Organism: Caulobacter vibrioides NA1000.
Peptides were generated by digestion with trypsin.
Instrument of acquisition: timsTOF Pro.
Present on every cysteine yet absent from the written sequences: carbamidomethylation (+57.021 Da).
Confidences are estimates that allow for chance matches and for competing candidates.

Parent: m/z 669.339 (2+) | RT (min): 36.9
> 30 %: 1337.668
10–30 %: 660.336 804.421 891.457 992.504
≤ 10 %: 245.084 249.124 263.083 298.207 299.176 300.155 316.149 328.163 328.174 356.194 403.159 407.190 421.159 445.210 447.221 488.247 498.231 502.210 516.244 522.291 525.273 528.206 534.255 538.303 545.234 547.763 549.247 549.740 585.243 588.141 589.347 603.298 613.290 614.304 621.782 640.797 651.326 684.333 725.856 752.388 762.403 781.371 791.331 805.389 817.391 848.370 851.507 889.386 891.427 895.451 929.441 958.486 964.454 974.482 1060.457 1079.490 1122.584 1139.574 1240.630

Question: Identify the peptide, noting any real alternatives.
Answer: PTFTSPANFDIK
ID confidence: 99%
Alternatives: none close

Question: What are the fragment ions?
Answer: 328.16 b3-H2O, 447.22 b4, 488.25 y9-NH3²⁺, 516.24 b5-H2O, 522.29 y4, 534.26 b5, 545.23 int PANFD, 613.29 b6-H2O, 660.34 p-H2O²⁺, 684.33 b7-H2O, 804.42 y7, 891.46 y8, 992.50 y9, 1139.57 y10, 1240.63 y11, 1337.67 p

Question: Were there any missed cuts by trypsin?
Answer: Zero missed sites.